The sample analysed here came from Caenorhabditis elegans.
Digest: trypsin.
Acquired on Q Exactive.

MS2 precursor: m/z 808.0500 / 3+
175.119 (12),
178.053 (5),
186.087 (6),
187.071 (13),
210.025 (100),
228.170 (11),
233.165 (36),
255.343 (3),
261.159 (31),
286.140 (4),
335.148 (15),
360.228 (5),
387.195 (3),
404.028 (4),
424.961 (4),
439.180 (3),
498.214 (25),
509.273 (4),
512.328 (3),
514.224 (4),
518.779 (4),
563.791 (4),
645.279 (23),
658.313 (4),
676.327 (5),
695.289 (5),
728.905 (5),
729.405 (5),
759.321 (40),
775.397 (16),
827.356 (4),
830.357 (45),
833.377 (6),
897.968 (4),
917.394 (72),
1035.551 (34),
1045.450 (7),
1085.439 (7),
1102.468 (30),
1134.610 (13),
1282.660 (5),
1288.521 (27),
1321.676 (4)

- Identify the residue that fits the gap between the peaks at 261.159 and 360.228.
  That is a gap of 99.069, so it matches valine (V) (residue mass 99.068).

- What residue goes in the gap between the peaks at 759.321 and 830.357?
  The spacing of 71.036 matches alanine (A), whose residue mass is 71.037.

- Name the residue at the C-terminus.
  R, that is, arginine.

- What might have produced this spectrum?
  FIVKPYGTEVGEGQSANFYC[+57.0215]R
P(correct): 99%

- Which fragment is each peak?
  y1 = 175.119 | internal GQ = 186.087 | internal GE = 187.071 | internal VK = 228.170 | a2 = 233.165 | b2 = 261.159 | internal EVG = 286.140 | y2 = 335.148 | b3 = 360.228 | y3 = 498.214 | b9-18(2+) = 509.273 | y8-18(2+) = 514.224 | y4 = 645.279 | y5 = 759.321 | y6 = 830.357 | y7 = 917.394 | b9 = 1035.551 | y8 = 1045.450 | y9-17 = 1085.439 | y9 = 1102.468 | b10 = 1134.610 | y11 = 1288.521

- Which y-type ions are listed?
  y1, y2, y3, y4, y5, y6, y7, y8, y9 and y11.